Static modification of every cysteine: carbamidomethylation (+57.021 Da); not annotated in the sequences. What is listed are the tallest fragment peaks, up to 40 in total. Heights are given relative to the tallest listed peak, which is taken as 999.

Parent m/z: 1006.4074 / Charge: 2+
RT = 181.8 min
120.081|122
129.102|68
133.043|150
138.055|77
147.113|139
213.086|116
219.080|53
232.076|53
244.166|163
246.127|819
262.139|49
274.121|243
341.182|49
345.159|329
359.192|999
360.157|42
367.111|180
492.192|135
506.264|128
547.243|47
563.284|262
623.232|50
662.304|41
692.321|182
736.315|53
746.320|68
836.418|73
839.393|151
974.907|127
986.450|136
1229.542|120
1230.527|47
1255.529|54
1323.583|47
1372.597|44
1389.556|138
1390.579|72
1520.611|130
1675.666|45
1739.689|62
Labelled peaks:
y3: 359.192
a2: 246.127
b3: 345.159
y5: 563.284
b2: 274.121
y6: 692.321
y7: 839.393
a1: 133.043
y1: 147.113
y11: 1389.556
y8: 986.450
b4: 492.192
y12: 1520.611
y4: 506.264
imm(F): 120.081
y10: 1229.542
PD internal: 213.086
y1-H2O: 129.102
AM(+15.99) internal: 219.080
b5: 623.232
y3-H2O: 341.182
y2: 262.139
FPD internal: 360.157
Hits:
  CIAM(+15.99)MCNEFFEGFPDK	0.99
Modified residues: oxidation on M4; Formula: C87H126N20O27S4; Calculated monoisotopic mass: 2010.7984 Da; Precursor mass error: +0.9 ppm; Intensity explained: 79%; Bond coverage: 13 of 15; Taxon: Homo sapiens; Residues whose order the peaks leave open: C1-I2, N7-E8

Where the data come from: organism=Homo sapiens. Conditions of this sample: material: colorectal tissue, microdissected cells (FFPE); clinical group: cancer. Acquired with HCD fragmentation.